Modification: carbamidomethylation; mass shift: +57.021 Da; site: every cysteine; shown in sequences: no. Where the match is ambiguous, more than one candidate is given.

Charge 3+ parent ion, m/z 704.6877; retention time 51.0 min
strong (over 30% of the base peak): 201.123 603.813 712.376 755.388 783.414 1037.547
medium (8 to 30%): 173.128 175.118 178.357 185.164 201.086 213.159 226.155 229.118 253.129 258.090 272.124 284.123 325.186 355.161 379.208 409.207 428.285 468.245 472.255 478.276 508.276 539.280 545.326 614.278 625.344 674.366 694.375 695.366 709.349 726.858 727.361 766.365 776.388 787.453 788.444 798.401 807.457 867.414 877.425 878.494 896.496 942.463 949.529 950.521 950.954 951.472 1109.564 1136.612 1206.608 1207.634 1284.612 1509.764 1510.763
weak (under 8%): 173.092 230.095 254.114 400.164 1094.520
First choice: VECTIPKDDGTLASFVGFR (confidence 0.99)
Calculated mass: 2111.0357 Da | Mass error: +2.6 ppm | Explained intensity: 38% | Bonds covered: 10 of 18 | Precursor neutral mass: 2111.041 Da
Peak labels: 175.118: y1+, 201.123: a2+, 229.118: b2+, 379.208: y3+, 478.276: y4+, 614.278: PKDDGT internal, 625.344: y5+, 712.376: y6+, 755.388: y14++, 783.414: y7+, 867.414: b16++, 878.494: y8-H2O+, 896.496: y8+, 942.463: y17++, 1037.547: y10-NH3+, 1284.612: y12+, 1509.764: y14+, 1510.763: y14+ 13C

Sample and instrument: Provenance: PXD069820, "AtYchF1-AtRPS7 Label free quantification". Biological source: Arabidopsis thaliana. Proteins were subjected to digestion with trypsin. Instrument: Orbitrap Fusion Lumos, HCD.